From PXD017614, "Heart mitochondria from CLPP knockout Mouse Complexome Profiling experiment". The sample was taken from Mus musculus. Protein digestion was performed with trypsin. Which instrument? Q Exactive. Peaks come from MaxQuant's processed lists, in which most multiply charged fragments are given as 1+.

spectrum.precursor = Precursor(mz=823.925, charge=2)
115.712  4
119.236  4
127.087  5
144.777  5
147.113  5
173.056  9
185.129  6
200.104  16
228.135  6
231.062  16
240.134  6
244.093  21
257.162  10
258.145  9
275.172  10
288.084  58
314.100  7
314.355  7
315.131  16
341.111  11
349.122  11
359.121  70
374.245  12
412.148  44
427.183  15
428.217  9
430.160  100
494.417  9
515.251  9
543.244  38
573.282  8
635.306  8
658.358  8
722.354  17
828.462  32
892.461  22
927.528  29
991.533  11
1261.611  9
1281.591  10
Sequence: DDGAAILVAVSNM[+15.9949]VQK (0.99)
Mods: oxidation on M13; Molecular formula: C69H119N19O25S; Intensity explained: 85%; Cleavages seen: 11 of 15; Protein's organism: Mus musculus
Peaks accounted for:
115.712  4 <unassigned>
119.236  4 <unassigned>
127.087  5 <unassigned>
144.777  5 <unassigned>
147.113  5 <y(1)>
173.056  9 <internal DG>
185.129  6 <internal AI>
200.104  16 <internal GAA>
228.135  6 <internal VQ>
231.062  16 <b(2)>
240.134  6 <unassigned>
244.093  21 <internal DGA>
257.162  10 <y(2)-H2O>
258.145  9 <y(2)-NH3>
275.172  10 <y(2)>
288.084  58 <b(3)>
314.100  7 <unassigned>
314.355  7 <unassigned>
315.131  16 <internal DGAA>
341.111  11 <b(4)-H2O>
349.122  11 <internal SNM[+15.9949]>
359.121  70 <b(4)>
374.245  12 <y(3)>
412.148  44 <b(5)-H2O>
427.183  15 <unassigned>
428.217  9 <unassigned>
430.160  100 <b(5)>
494.417  9 <unassigned>
515.251  9 <a(6)>
543.244  38 <b(6)>
573.282  8 <unassigned>
635.306  8 <unassigned>
658.358  8 <y(6)-CH4SO>
722.354  17 <y(6)>
828.462  32 <y(8)-CH4SO>
892.461  22 <y(8)>
927.528  29 <y(9)-CH4SO>
991.533  11 <y(9)>
1261.611  9 <unassigned>
1281.591  10 <unassigned>